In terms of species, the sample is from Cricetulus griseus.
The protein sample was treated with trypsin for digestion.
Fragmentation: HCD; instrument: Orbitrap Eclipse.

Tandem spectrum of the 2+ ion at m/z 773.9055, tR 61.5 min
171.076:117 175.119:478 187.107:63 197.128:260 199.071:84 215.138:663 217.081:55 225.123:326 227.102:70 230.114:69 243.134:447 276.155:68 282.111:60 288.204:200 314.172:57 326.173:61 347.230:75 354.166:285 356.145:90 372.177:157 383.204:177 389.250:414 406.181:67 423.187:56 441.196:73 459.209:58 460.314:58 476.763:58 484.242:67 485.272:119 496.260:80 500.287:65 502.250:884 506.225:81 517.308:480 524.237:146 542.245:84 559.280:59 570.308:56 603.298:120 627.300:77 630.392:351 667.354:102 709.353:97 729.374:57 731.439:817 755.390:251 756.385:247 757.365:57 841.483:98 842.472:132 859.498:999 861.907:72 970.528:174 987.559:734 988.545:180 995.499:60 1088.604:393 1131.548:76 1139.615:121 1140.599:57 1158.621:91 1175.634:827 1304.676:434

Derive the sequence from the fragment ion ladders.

With m/z 773.9055 and charge 2+, the precursor has a neutral mass of 1545.796 Da.

y ladder (C-terminus first), start = water + proton (19.018):
y1 175.119: +156.101 = R
y2 288.204: +113.085 = L/I
y3 389.250: +101.046 = T
y4 517.308: +128.058 = Q
y5 630.392: +113.084 = L/I
y6 731.439: +101.047 = T
y7 859.498: +128.059 = Q
y8 987.559: +128.061 = Q
y9 1088.604: +101.045 = T
y10 1175.634: +87.030 = S
y11 1304.676: +129.042 = E
From the final y ion to the whole peptide (MH+): 242.13 = a gap consistent with E + L/I, or K + N

b series from the N-terminal end, starting value H+ (1.007):
b2 243.134: +242.127 = a gap consistent with E + L/I, or K + N
b3 372.177: +129.043 = E
b4 459.209: +87.032 = S

From these steps alone: (242.127 Da)ESTQQTLQTLR. Leu and Ile weigh the same, so both are written L.

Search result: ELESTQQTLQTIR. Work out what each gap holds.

242.127 Da is EL, whose residues add up to 242.127.
Peptide mass: 1545.800 Da (calculated).

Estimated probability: 0.99
Fragment matches: 175.119 (y1); 199.071 (internal ES-H2O); 215.138 (a2); 217.081 (internal ES); 225.123 (b2-H2O); 230.114 (internal TQ); 243.134 (b2); 288.204 (y2); 354.166 (b3-H2O); 372.177 (b3); 389.250 (y3); 441.196 (b4-H2O); 459.209 (b4); 485.272 (y8-H2O++); 500.287 (y4-NH3); 517.308 (y4); 542.245 (b5-H2O); 630.392 (y5); 731.439 (y6); 841.483 (y7-H2O); 842.472 (y7-NH3); 859.498 (y7); 970.528 (y8-NH3); 987.559 (y8); 1088.604 (y9); 1175.634 (y10); 1304.676 (y11)